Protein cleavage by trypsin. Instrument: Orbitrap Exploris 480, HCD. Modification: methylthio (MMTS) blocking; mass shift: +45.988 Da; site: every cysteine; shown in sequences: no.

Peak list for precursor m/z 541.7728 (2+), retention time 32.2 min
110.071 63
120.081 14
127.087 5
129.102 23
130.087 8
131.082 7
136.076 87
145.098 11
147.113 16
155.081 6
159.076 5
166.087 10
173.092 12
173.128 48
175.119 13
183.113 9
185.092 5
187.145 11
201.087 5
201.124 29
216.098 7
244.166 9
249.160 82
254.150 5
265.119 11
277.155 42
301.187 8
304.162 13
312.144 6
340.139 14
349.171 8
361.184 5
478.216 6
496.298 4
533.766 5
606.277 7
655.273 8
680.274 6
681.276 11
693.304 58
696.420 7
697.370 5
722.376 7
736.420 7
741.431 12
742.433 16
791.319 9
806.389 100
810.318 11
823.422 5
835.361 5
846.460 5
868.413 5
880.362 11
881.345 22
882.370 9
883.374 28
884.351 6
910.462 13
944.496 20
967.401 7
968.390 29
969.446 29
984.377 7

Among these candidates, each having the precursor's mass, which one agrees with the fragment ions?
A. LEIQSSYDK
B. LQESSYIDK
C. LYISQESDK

C fits best. How many b and y ions match? 2 for A, 2 for B and 8 for C.

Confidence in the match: 99%
Peak labels:
129.10,y1-H2O
130.09,y1-NH3
136.08,immonium Y
147.11,y1
173.13,internal IS-CO
183.11,internal IS-H2O
201.12,internal IS
216.10,internal SQ
249.16,a2
277.16,b2
349.17,y3
478.22,y4
606.28,y5
693.30,y6
806.39,y7
969.45,y8